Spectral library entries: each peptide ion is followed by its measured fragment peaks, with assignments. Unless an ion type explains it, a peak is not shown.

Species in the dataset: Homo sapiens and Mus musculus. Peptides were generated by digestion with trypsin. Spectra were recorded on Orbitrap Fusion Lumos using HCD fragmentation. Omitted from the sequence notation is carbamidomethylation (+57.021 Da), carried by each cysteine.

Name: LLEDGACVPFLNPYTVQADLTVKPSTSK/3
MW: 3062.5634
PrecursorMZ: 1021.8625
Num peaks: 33
199.180 366 a2
217.134 123 internal-PF-CO
227.175 262 b2
245.128 182 internal-PF
358.213 148 internal-PFL
471.245 90 b4
472.255 459 internal-PFLN
501.267 77 y5-H2O
519.278 782 y5
599.304 98 b6
647.373 376 y6
732.369 81 internal-PFLNPY
746.442 117 y7
759.335 153 b7
847.488 159 y8
858.403 215 b8
867.968 264 y16++
924.990 177 y17++
960.573 178 y9
1075.600 201 y10
1094.584 78 y20-H2O++
1095.084 149 y20-NH3++
1103.591 999 y20++
1146.636 267 y11
1153.125 161 y21++
1233.139 85 y22++
1257.669 114 y12-NH3
1274.695 374 y12
1329.651 77 b12
1373.764 235 y13
1474.813 235 y14
1734.927 630 y16
1848.965 177 y17
Estimated confidence: 99%

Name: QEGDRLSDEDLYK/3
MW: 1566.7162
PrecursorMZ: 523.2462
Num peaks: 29
147.113 244 y1
230.114 66 a2
241.082 198 b2-NH3
245.077 47 internal-DE
285.120 49 b5-NH3++
310.177 274 y2
360.104 54 internal-DED
385.178 51 b7-NH3++
423.261 192 y3
442.199 58 b8-H2O++
517.243 999 precursor-H2O+++
538.288 156 y4
564.234 594 b10-H2O++
569.232 410 b5-NH3
569.791 80 y9++
620.776 202 b11-H2O++
646.810 59 y11-H2O++
649.320 60 y5-H2O
655.815 709 y11++
667.330 179 y5
682.316 131 b6-NH3
720.337 143 y12++
782.357 218 y6
869.388 193 y7
884.375 115 b8-NH3
1127.458 62 b10-H2O
1128.448 121 b10-NH3
1240.543 46 b11-H2O
1241.535 69 b11-NH3
Estimated confidence: 99%